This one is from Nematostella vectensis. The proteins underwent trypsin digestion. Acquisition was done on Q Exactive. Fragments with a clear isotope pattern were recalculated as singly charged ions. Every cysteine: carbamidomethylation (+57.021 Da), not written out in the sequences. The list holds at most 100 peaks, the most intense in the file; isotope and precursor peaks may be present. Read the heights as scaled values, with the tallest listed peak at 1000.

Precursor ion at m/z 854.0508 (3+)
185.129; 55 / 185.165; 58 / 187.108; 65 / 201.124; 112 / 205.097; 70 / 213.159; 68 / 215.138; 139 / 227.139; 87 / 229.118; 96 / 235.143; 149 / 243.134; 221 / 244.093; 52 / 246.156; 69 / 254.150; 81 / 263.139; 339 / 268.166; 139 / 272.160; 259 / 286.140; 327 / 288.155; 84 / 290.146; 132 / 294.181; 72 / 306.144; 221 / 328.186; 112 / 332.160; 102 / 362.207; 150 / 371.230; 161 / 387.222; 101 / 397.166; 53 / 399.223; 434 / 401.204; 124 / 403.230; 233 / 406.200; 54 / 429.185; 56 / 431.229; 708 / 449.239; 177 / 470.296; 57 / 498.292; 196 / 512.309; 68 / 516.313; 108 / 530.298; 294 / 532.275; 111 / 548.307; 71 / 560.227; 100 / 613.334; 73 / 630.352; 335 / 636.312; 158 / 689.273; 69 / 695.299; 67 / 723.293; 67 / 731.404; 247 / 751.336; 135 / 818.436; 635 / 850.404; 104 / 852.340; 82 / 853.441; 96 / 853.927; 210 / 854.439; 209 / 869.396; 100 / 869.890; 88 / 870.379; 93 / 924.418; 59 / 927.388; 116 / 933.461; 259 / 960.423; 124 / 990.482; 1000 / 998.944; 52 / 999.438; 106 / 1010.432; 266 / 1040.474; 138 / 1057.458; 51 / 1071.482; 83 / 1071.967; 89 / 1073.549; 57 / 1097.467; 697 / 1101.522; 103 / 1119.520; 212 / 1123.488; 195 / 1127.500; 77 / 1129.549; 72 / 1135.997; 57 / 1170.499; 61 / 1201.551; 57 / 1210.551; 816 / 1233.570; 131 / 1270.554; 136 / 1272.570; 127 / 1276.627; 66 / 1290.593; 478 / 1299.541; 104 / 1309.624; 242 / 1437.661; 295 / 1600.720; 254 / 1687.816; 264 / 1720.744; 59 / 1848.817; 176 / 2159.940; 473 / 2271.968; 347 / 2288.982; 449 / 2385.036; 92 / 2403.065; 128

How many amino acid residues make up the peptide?
A total of 22 residues.

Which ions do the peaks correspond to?
290.15 -> y2; 403.23 -> y3; 516.31 -> y4; 630.35 -> y5; 731.40 -> y6; 818.44 -> y7; 933.46 -> y8; 990.48 -> y9; 1119.52 -> y10; 1233.57 -> y11; 1290.59 -> y12; 1437.66 -> y13; 1600.72 -> y14; 869.40 -> y15++; 998.94 -> y17++; 2159.94 -> y18; 2288.98 -> y19; 272.16 -> b3; 401.20 -> b4; 960.42 -> b8; 1123.49 -> b9; 1270.55 -> b10; 1136.00 -> b20++; 613.33 -> y5-NH3; 1101.52 -> y10-H2O; 1272.57 -> y12-H2O; 1720.74 -> y15-NH3; 1848.82 -> y16-NH3; 924.42 -> y16-H2O++; 1071.97 -> y18-NH3++; 2271.97 -> y19-NH3; 2385.04 -> y20-NH3; 254.15 -> b3-H2O; 1127.50 -> b20-NH3++; 185.13 -> internal AI; 201.12 -> internal LD-CO; 205.10 -> internal FG; 215.14 -> internal IE-CO; 229.12 -> internal LD; 243.13 -> internal IE; 244.09 -> internal NE; 397.17 -> internal MQH; 406.20 -> internal IEY; 429.19 -> internal QHY; 560.23 -> internal YMQH; 999.44 -> y17++ iso1

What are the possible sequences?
{"SAIEYMQHYFGNEGDSTNLLDR": 0.99}

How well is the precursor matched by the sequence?
Error in ppm: -1.2 (calculated m/z 854.0518).

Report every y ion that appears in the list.
y2, y3, y4, y5, y6, y7, y8, y9, y10, y11, y12, y13, y14, y15, y17, y18 and y19.